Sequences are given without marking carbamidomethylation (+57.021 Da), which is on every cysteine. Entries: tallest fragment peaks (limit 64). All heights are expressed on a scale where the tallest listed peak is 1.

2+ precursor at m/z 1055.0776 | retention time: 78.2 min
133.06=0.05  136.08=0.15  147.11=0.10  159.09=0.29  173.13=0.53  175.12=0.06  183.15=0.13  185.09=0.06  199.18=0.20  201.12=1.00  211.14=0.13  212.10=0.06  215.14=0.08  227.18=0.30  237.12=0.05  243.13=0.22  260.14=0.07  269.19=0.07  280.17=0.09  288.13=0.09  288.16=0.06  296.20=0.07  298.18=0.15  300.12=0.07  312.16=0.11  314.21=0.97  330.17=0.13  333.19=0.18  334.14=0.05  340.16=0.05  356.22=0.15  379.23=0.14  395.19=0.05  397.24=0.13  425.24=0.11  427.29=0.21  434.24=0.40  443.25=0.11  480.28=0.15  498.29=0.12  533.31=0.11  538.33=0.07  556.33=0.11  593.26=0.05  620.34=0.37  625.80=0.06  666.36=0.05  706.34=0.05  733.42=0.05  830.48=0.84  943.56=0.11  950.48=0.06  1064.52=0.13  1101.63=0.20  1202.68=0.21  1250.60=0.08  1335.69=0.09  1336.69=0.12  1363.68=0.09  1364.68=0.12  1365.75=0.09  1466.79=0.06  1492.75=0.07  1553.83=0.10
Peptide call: SIILESTYTGTLPISVTWK (confidence 99%)
Molecular formula: C98H157N21O30
Precursor mass error: +0.1 ppm
Bonds covered: 16 of 18
Source protein: Titin (TTN, Q8WZ42)
Residues: 6929-6947
Species: Homo sapiens
Measured neutral mass: 2108.141 Da
Annotation: 136.08 = imm. Y, 147.11 = y1, 159.09 = imm. W, 173.13 = a2, 183.15 = internal-LP-CO, 199.18 = internal-II-CO, 201.12 = b2, 211.14 = internal-LP, 215.14 = internal-TL, 227.18 = internal-II, 243.13 = internal-LE, 260.14 = internal-TW-CO, 280.17 = internal-PIS-H2O, 288.13 = internal-TW, 288.16 = internal-SVT, 296.20 = b3-H2O, 298.18 = internal-PIS, 312.16 = internal-LES-H2O, 314.21 = b3, 330.17 = internal-LES, 333.19 = y2, 356.22 = internal-ILE, 397.24 = internal-PISV, 427.29 = b4, 434.24 = y3, 443.25 = internal-ILES, 498.29 = internal-PISVT, 533.31 = y4, 538.33 = b5-H2O, 556.33 = b5, 620.34 = y5, 733.42 = y6, 830.48 = y7, 943.56 = y8, 1101.63 = y10, 1202.68 = y11, 1365.75 = y12, 1466.79 = y13, 1553.83 = y14

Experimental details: Source organism: Homo sapiens. Conditions of this sample: clinical group: histologically normal; time: fetal; material: heart; extract: SDS-PAGE gel protein fractionation; method: gel fractionation, LTQ Orbitrap Velos; fraction: 04. Proteolytic enzyme: trypsin. Ion dissociation was performed by HCD.